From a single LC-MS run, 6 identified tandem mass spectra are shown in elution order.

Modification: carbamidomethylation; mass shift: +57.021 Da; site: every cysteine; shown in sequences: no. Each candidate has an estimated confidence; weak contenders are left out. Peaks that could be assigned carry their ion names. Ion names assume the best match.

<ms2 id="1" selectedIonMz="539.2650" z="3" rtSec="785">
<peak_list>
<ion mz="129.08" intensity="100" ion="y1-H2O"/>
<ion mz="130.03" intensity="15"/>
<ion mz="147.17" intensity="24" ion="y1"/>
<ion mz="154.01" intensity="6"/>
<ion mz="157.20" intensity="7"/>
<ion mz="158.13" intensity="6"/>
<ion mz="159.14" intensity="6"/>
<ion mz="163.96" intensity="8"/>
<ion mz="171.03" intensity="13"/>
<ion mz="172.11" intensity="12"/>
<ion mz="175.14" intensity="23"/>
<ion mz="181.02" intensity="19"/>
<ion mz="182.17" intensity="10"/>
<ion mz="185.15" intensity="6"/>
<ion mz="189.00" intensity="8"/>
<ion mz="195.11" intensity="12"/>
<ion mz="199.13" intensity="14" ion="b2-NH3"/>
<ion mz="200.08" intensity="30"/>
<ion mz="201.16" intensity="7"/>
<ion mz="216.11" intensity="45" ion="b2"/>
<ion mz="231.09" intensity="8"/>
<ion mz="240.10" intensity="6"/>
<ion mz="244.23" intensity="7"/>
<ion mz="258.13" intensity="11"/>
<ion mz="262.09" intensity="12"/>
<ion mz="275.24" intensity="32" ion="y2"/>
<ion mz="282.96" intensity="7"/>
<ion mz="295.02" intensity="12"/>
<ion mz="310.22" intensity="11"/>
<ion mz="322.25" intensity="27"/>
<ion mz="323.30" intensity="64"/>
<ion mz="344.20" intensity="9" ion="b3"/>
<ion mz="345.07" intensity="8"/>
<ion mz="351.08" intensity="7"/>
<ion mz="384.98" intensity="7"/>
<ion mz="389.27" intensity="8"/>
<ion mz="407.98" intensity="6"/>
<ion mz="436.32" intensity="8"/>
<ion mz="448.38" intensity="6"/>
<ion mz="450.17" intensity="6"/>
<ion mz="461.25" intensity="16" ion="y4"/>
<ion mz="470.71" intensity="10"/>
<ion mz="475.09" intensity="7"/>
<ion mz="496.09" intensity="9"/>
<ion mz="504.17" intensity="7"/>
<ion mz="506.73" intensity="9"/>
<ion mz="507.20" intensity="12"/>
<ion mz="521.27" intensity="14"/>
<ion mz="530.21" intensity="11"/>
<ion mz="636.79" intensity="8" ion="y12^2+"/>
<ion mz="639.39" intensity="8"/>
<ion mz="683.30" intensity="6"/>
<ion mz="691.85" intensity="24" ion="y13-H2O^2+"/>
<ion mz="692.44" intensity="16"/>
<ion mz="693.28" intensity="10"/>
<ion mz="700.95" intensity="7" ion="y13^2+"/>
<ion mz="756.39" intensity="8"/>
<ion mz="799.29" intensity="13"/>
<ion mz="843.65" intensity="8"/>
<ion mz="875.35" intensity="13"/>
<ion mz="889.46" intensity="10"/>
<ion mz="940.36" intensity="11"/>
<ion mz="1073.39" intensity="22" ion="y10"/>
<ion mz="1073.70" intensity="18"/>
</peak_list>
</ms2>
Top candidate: SQQAKPGDDDLADKK
Confidence: almost certain, 99%

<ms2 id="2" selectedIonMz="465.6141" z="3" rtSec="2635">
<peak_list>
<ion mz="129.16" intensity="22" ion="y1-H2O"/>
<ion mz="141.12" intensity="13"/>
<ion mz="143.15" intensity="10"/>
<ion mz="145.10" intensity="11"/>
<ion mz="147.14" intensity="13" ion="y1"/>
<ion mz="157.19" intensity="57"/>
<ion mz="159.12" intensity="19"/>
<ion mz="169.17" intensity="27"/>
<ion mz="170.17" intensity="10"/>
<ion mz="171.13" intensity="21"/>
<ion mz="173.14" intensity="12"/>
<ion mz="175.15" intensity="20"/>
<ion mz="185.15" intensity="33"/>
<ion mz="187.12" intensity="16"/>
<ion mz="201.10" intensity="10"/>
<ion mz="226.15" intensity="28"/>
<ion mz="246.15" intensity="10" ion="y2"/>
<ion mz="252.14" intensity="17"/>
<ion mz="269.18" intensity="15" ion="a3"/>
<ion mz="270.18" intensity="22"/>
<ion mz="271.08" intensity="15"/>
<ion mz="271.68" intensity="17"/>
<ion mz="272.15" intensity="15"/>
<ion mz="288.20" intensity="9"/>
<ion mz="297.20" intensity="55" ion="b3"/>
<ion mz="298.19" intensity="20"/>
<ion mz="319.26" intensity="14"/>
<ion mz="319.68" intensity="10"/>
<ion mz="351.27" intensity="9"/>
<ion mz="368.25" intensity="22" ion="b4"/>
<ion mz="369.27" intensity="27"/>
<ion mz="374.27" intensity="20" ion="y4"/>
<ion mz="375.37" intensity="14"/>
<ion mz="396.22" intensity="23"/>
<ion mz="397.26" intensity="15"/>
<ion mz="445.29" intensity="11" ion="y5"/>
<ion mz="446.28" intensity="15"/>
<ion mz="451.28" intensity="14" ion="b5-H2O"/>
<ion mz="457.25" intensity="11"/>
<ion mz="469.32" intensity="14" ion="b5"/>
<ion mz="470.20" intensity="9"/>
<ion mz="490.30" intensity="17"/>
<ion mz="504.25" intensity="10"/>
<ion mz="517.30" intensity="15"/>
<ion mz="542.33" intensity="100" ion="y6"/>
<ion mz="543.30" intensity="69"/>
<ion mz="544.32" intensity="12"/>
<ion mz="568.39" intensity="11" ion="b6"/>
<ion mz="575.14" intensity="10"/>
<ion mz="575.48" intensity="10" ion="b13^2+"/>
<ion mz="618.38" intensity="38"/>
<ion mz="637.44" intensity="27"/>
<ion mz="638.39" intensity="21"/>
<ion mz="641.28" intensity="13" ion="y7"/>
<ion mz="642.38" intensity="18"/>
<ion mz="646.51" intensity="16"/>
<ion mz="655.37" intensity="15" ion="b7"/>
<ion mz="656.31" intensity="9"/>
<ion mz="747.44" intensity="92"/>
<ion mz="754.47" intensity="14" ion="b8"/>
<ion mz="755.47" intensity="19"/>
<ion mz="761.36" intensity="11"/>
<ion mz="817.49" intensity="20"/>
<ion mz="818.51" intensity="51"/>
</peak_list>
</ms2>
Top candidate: KAPATVSVVPAGAVK
Confidence: almost certain, 99%

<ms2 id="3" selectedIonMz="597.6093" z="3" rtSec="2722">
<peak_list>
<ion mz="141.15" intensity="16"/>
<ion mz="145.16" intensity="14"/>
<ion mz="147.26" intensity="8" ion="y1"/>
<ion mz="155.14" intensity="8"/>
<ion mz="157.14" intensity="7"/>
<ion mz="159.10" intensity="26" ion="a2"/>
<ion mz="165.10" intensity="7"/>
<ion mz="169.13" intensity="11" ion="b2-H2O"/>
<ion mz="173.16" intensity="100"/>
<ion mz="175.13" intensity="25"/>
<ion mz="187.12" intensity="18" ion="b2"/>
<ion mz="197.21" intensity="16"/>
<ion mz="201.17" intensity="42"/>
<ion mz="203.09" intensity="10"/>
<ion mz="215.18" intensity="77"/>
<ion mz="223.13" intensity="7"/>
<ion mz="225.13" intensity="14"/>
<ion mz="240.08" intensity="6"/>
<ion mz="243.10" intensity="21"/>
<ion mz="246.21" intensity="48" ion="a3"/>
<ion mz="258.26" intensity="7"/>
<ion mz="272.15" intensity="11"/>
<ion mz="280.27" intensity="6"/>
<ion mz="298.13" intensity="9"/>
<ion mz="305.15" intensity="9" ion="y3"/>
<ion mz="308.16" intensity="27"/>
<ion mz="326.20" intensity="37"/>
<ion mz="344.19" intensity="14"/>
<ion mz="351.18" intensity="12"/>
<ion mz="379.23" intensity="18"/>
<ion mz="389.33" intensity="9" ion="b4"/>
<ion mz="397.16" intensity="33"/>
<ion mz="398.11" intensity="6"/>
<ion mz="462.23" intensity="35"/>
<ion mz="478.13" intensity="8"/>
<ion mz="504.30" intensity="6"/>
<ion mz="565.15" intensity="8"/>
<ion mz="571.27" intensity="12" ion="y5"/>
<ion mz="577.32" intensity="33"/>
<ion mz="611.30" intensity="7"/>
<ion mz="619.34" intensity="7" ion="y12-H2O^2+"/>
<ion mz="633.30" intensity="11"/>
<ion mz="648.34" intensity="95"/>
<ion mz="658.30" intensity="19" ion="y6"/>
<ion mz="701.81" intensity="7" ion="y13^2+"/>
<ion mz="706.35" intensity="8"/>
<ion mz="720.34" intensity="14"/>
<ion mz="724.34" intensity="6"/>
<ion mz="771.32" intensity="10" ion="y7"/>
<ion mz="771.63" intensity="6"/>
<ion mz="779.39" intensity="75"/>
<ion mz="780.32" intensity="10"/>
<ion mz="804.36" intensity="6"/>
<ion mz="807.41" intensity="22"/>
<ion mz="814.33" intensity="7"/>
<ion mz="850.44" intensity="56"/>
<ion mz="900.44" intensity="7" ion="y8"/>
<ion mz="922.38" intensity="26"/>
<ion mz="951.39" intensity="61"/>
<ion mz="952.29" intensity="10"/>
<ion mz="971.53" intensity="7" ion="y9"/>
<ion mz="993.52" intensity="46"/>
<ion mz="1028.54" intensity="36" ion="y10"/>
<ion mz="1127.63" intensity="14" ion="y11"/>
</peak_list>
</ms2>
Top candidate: VSSDM[Oxidation]QVGAELSHETGK
Confidence: highly likely, 90%

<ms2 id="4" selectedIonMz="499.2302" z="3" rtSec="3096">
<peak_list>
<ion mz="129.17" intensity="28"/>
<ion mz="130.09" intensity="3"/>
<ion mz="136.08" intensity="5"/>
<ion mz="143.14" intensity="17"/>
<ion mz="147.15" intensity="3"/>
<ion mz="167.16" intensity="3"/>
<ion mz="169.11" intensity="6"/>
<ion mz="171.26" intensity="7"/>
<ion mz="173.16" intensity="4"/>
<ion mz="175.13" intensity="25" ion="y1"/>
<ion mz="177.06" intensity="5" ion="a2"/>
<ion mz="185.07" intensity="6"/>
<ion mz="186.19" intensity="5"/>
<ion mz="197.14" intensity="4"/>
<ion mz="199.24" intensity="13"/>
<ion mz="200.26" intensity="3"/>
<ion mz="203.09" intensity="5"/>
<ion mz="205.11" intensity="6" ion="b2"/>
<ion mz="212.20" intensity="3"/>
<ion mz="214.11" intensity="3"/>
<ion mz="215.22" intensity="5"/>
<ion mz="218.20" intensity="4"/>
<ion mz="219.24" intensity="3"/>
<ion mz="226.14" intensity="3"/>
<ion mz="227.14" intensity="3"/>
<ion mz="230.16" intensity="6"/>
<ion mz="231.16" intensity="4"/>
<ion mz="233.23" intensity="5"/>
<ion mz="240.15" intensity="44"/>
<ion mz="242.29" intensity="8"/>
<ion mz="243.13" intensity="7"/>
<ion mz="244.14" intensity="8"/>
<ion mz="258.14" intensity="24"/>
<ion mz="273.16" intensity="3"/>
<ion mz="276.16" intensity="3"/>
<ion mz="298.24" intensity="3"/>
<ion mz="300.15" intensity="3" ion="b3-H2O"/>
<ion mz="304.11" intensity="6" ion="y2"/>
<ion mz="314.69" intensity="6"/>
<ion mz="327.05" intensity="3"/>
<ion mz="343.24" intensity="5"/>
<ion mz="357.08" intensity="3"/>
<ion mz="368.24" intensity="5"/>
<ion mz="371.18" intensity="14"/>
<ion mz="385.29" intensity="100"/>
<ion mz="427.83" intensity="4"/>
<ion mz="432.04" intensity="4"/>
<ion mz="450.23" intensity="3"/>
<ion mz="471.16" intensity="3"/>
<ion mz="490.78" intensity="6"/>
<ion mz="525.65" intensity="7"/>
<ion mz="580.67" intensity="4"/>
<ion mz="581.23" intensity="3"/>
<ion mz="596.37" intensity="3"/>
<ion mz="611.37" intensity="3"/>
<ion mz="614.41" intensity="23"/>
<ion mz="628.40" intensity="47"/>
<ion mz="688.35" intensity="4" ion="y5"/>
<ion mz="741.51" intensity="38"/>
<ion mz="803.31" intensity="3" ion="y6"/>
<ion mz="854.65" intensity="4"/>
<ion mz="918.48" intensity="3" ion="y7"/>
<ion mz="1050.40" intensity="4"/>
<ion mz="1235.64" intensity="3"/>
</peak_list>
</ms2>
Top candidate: FGIEMDDQQKER
Confidence: highly likely, 90%

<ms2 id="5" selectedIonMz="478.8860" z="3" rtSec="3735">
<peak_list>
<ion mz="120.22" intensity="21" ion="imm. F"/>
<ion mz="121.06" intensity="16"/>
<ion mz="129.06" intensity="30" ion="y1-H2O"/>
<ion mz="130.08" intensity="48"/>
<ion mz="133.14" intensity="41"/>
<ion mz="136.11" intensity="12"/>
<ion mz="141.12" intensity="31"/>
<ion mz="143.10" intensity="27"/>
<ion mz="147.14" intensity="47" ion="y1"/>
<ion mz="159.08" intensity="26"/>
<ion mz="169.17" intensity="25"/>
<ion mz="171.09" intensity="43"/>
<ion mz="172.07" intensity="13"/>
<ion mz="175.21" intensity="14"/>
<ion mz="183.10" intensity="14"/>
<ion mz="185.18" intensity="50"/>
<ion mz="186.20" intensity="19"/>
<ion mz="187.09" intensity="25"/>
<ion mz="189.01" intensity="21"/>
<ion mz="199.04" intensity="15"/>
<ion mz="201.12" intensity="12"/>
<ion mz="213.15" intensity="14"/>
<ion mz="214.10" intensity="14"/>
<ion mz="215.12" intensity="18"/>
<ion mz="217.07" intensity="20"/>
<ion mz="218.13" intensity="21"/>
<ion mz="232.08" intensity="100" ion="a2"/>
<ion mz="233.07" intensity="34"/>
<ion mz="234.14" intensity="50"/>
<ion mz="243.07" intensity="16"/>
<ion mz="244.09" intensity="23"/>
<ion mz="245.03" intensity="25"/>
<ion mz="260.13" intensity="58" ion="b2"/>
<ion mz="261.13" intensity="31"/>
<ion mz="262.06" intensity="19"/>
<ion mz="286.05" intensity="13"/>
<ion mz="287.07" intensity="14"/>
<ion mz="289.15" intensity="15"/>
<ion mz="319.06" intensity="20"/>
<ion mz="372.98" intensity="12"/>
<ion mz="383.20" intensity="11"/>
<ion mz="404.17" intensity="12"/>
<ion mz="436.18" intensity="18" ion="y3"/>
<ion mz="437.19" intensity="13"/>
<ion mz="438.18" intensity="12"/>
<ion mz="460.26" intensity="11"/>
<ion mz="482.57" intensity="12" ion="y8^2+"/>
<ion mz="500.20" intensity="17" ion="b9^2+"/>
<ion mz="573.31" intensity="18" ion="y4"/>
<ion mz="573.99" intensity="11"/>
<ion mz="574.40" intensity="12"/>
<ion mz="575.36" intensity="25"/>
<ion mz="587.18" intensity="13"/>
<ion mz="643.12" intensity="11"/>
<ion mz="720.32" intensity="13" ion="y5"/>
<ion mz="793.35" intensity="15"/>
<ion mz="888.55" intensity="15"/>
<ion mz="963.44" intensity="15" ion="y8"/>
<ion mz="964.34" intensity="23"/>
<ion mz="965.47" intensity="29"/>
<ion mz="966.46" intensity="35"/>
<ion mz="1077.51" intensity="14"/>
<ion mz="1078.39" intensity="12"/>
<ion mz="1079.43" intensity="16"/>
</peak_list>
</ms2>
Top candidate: VCVLGDAFHCEK
Confidence: almost certain, 99%

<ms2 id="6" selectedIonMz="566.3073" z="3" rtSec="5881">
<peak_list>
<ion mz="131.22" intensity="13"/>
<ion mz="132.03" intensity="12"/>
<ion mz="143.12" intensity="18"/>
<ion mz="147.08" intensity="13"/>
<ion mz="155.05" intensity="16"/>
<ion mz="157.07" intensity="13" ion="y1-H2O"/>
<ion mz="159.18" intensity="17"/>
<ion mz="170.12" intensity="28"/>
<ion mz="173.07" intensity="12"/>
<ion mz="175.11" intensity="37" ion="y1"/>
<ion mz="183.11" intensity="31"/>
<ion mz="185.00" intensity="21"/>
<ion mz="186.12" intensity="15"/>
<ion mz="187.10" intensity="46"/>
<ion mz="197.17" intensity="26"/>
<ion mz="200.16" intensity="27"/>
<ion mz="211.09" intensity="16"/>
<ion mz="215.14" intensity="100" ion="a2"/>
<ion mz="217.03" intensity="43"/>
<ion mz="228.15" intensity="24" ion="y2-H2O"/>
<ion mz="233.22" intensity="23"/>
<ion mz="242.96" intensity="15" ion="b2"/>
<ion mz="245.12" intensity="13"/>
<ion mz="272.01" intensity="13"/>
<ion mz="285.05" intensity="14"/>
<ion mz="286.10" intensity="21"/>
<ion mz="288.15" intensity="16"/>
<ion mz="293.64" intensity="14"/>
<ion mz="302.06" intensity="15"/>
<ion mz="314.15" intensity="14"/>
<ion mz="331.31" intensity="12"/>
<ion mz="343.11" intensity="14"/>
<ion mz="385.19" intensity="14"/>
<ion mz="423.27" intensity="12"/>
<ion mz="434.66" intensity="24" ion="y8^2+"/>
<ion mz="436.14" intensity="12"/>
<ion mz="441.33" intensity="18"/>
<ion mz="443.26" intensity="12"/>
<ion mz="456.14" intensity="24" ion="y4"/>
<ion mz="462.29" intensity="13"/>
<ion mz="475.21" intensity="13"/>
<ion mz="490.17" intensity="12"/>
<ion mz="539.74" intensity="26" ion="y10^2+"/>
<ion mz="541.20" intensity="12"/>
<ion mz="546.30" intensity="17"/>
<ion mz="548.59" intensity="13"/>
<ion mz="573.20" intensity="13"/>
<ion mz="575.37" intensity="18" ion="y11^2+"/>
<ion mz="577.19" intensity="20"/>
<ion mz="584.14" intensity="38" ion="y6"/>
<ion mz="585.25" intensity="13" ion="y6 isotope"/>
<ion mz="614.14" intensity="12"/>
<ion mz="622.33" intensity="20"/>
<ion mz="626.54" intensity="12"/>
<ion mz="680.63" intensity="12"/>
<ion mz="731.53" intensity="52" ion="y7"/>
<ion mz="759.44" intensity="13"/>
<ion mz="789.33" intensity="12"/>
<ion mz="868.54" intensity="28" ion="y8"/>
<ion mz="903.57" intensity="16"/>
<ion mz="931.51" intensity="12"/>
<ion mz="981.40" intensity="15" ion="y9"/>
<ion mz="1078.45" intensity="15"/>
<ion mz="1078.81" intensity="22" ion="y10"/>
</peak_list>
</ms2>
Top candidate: ELFSAAPLHFGAPLAR
Confidence: almost certain, 99%

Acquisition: This one is from Prymnesium parvum. Lyophilized cells lysed in urea/SDS buffer, sonicated, reduced (DTT), alkylated (IAA), trypsin digested; nanoLC C18 (150 mm) 183-min gradient, Orbitrap Fusion positive mode, data-dependent HCD with ion-trap MS2. Sample conditions: strain: 12B1; material: lyophilized cell pellet; extract: tryptic peptides (urea/SDS lysate). Proteins were digested with trypsin. The peptide ions were fragmented by HCD; the mass spectrometer was Orbitrap Fusion. The fragment scans are low resolution (about ±0.5 m/z).